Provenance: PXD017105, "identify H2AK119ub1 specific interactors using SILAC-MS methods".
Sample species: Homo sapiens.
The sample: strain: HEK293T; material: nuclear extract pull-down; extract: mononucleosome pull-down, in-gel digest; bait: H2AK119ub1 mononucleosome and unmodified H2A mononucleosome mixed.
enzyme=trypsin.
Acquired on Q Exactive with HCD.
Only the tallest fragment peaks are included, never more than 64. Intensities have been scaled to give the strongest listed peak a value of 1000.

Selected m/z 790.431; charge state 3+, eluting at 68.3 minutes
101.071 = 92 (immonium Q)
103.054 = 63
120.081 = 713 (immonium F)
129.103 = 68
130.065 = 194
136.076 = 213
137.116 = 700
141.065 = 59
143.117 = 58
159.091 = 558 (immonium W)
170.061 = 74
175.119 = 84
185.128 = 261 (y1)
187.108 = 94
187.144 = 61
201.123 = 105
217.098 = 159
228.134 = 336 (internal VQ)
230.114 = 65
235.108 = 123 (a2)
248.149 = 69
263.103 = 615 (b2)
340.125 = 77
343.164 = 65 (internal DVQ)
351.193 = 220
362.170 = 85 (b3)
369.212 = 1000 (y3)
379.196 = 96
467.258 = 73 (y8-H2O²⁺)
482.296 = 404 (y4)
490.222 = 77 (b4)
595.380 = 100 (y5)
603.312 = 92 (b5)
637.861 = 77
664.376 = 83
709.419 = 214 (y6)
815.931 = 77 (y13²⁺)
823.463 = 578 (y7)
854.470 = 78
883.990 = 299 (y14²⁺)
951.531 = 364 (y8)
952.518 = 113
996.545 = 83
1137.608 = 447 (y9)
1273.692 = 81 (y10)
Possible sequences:
1. FDVQLK[+8.0142]DLEK[+8.0142]WQNNLLPSR[+10.0083] 99%
Modified residues: a heavy SILAC label on K6, a heavy SILAC label on K10 and a heavy SILAC label on R19; Chemical formula: C88[13C]18H167N21[15N]8O31; Monoisotopic mass: 2368.2749 Da; Matched intensity: 70%; Bond coverage: 14 of 18; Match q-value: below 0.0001; Protein: Small ribosomal subunit protein uS8 (RPS15A, P62244); Protein's organism: Homo sapiens; Precursor neutral mass: 2368.271 Da; Residues whose order the peaks leave open: F1-D2, D7-E9, P17-S18